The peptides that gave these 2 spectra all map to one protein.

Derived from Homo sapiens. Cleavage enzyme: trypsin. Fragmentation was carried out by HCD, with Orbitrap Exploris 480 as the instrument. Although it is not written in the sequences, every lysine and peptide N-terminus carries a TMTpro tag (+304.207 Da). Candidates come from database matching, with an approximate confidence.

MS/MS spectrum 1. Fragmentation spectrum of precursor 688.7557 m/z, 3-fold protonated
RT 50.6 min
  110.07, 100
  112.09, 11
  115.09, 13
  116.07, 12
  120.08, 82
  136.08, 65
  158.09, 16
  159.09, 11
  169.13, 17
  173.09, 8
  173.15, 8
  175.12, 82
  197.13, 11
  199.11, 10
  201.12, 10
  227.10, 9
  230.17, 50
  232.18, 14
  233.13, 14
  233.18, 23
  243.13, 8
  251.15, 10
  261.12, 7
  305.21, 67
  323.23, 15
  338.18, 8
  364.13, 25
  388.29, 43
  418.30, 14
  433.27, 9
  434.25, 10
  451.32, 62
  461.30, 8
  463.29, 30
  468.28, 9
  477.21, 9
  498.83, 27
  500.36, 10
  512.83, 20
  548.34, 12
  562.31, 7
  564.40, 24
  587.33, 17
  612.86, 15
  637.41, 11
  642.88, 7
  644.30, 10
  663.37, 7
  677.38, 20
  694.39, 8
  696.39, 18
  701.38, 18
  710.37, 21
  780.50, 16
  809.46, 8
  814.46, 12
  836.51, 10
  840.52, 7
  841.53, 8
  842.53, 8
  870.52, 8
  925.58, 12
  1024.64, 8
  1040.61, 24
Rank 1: KMGVPYCIIK, confident
Annotated peaks:
m/z 136.08: Imm-Y
m/z 305.21: cleaved tag
m/z 364.13: int. PYC
m/z 451.32: y1
m/z 463.29: b3^2
m/z 477.21: int. PYCI
m/z 512.83: b4^2
m/z 564.40: y2
m/z 642.88: b6^2
m/z 694.39: b7^2
m/z 780.50: y4
m/z 925.58: b3
m/z 1024.64: b4
m/z 1040.61: y6

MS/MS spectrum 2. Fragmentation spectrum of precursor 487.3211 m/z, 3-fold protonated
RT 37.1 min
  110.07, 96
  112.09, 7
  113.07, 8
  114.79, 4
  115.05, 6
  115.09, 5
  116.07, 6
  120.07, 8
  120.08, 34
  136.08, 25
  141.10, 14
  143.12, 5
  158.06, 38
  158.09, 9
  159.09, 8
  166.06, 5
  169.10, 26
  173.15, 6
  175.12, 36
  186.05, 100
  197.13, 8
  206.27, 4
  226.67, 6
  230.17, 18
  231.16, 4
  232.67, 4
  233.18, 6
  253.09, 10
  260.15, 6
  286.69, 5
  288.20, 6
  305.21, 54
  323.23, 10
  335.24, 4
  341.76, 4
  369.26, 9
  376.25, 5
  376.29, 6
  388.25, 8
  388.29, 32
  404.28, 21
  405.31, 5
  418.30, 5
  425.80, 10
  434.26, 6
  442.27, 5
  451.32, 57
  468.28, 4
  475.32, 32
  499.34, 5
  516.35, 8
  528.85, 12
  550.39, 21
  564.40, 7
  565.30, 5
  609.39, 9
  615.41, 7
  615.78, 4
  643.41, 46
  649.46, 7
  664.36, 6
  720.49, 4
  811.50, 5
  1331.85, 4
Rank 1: VAPAPAVVK, confident
Annotated peaks:
m/z 305.21: cleaved tag
m/z 376.29: a1
m/z 404.28: b1
m/z 451.32: y1
m/z 475.32: b2
m/z 550.39: y2
m/z 615.41: a4
m/z 643.41: b4
m/z 649.46: y3
m/z 720.49: y4
m/z 811.50: b6

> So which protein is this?
Large ribosomal subunit protein eL8 (RPL7A, P62424).

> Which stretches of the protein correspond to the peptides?
VAPAPAVVK (12-20), KMGVPYCIIK (176-185).

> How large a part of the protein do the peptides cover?
covered=19; length=266 residues; coverage=7%